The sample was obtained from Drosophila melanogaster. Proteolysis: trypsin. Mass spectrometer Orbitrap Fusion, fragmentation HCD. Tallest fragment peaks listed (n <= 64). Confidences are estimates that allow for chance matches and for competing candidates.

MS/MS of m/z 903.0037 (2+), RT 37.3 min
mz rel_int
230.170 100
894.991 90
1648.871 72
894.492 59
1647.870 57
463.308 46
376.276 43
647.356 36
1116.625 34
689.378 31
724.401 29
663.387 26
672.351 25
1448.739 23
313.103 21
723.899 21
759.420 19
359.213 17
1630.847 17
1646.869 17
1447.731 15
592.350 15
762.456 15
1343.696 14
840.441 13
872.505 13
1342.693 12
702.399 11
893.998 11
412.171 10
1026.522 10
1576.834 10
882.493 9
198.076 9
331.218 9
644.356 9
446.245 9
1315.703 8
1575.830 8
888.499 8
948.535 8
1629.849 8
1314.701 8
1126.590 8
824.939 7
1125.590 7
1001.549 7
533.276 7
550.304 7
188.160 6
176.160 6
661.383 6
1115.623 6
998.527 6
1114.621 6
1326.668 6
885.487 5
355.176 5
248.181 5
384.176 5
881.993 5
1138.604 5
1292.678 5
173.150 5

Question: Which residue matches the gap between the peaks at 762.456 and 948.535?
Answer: The difference is 186.079, which corresponds to tryptophan (W), residue mass 186.079.

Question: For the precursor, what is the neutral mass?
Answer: 1803.993 Da, calculated as (m/z − 1.00728) × 2.

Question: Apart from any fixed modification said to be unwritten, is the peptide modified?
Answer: The answer is yes: a TMT 6/10/11-plex tag on the N-terminus and a TMT 6/10/11-plex tag on K12.

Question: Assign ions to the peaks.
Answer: 376.276 -> y1+; 463.308 -> y2+; 592.350 -> y3+; 663.387 -> y4+; 762.456 -> y5+; 948.535 -> y6+; 1116.625 -> y8+; 723.899 -> y11++; 359.213 -> b1+; 446.245 -> b2+; 533.276 -> b3+; 689.378 -> b4+; 1342.693 -> b10+; 550.304 -> y8-NH3++; 672.351 -> b4-NH3+; 840.441 -> b6-NH3+; 1026.522 -> b7-NH3+; 1125.590 -> b8-NH3+; 331.218 -> a1+; 661.383 -> a4+; 1314.701 -> a10+; 893.998 -> precursor-H2O++; 894.492 -> precursor-NH3++; 355.176 -> internal PAW; 230.170 -> cleaved tag; 724.401 -> y11++ M+1; 894.991 -> precursor-NH3++ M+1; 1126.590 -> b8-NH3+ M+1; 1315.703 -> a10+ M+1; 1343.696 -> b10+ M+1

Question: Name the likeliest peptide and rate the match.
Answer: [TMT6plex]-ESSRPAWVAESK[TMT6plex]
Conf.: 0.99

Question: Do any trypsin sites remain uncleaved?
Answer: No.

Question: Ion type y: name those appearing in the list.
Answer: y1, y2, y3, y4, y5, y6, y8 and y11.

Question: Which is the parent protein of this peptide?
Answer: Microtubule-associated protein futsch (futsch, Q9W596), residues 2755 to 2766.

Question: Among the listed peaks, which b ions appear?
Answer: b1, b2, b3, b4 and b10.